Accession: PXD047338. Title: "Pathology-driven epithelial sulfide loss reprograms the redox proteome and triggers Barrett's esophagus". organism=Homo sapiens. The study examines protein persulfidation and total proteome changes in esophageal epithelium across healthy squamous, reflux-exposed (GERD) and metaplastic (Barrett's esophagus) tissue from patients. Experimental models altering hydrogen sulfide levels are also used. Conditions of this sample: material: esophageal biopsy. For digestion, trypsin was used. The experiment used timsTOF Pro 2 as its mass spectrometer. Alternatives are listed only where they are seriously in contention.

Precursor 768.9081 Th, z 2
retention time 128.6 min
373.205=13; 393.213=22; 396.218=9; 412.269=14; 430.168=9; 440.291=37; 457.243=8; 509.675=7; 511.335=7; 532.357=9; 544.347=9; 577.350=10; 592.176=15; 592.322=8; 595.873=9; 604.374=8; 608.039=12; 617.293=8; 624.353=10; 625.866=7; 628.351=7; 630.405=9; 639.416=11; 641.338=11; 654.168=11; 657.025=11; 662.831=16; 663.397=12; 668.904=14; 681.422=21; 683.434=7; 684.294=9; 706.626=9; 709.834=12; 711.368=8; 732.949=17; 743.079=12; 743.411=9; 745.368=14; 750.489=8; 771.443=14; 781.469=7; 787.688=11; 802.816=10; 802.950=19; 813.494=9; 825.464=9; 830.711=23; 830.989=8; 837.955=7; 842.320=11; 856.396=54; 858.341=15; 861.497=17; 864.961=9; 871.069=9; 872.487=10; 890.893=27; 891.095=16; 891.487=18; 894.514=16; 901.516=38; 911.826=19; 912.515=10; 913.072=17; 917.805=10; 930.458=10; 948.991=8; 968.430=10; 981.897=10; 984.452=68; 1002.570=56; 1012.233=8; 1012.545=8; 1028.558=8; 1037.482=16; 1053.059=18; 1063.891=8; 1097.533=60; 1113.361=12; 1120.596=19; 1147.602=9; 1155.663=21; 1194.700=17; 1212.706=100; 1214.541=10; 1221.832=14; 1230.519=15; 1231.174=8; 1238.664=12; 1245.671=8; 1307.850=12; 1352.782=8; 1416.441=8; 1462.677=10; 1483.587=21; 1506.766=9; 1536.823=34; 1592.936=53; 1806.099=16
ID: VLNLIQSW(kyn)ADAFR
Certainty: 35%
Ions assigned: [(856.396, "y7"), (984.452, "y8"), (1097.533, "y9"), (662.831, "y11++"), (440.291, "b4"), (681.422, "b6"), (1012.545, "b9-NH3")]